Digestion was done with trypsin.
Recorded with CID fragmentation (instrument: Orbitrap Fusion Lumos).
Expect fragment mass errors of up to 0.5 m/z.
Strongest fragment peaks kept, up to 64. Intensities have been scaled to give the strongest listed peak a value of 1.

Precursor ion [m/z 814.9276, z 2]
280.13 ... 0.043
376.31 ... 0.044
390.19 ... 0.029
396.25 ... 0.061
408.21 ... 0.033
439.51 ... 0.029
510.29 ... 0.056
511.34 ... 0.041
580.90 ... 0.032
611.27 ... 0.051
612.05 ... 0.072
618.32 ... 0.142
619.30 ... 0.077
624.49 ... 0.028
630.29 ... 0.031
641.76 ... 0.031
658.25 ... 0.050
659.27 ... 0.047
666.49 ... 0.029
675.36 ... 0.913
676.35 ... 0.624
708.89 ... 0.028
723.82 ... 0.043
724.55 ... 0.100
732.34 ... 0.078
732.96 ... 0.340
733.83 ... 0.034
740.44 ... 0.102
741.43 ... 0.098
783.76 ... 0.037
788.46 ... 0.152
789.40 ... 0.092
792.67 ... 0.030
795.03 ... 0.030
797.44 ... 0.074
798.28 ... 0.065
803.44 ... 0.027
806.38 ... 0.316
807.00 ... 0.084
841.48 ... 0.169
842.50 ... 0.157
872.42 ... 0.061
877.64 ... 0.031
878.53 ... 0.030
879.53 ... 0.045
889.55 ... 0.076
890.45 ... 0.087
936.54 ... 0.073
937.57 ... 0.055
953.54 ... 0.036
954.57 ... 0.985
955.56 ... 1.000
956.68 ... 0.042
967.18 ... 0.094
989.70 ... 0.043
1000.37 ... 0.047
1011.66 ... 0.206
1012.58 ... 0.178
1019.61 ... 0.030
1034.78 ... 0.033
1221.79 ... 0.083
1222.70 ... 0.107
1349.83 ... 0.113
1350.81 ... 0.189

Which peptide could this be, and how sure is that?
(+229.16)-YFAETIGPLQNF
Reliability: 0.99

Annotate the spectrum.
280.13 [y2], 390.19 [y3-H2O], 408.21 [y3], 611.27 [b3], 618.32 [y5], 619.30 [y5 isotope], 675.36 [y6], 740.44 [b4], 788.46 [y7], 789.40 [y7 isotope], 806.38 [prec-H2O 2+], 841.48 [b5], 872.42 [y8-NH3], 889.55 [y8], 936.54 [b6-H2O], 937.57 [b6-H2O isotope], 954.57 [b6], 1011.66 [b7], 1221.79 [b9], 1349.83 [b10]